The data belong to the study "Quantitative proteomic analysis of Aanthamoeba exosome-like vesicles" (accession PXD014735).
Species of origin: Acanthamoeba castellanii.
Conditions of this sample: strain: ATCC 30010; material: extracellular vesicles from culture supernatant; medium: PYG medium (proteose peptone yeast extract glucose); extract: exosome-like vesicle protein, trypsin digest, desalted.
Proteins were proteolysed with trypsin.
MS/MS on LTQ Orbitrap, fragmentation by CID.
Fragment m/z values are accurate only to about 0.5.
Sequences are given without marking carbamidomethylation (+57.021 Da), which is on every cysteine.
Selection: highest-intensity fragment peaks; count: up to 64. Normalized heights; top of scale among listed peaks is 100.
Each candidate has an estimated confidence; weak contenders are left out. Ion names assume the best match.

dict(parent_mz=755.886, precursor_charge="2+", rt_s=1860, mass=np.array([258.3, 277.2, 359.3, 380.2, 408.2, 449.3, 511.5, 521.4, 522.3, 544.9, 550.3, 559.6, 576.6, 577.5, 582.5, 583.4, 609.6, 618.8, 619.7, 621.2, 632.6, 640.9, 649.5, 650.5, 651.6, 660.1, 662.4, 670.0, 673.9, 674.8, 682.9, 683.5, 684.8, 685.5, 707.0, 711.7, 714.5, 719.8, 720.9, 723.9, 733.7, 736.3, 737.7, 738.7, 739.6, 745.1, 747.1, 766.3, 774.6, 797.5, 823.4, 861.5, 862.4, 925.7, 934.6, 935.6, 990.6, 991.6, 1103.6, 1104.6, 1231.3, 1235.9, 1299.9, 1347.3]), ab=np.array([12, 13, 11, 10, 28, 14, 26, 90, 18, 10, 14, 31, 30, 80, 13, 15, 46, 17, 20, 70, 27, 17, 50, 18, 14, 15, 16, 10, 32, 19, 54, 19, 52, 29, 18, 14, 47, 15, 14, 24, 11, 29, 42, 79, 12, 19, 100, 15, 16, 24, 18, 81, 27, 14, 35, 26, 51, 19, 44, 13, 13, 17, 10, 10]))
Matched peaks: precursor-H2O++ at 747.1, b6 at 521.4, y7 at 861.5, y5 at 577.5, y10++ at 621.2, b13++ at 682.9, y12++ at 684.8, y8 at 990.6, y11++ at 649.5, y6 at 714.5, y9 at 1103.6, b9 at 934.6, b5 at 408.2, y7 M+1 at 862.4, b9 M+1 at 935.6, b10++ at 511.5, b8 at 797.5, y8 M+1 at 991.6, b6 M+1 at 522.3, b12 at 1235.9, y9 M+1 at 1104.6, y2-H2O at 258.3
Proposed peptide: AAAGHIEFHSLTEK (prob. 99%)
Modified residues: none
Calculated monoisotopic mass: 1509.7576 Da
Source protein: Proteasome subunit alpha type (ACA1_170940, L8HH61)
Location: 218-231
Order not fixed by the main ion series: L11-T12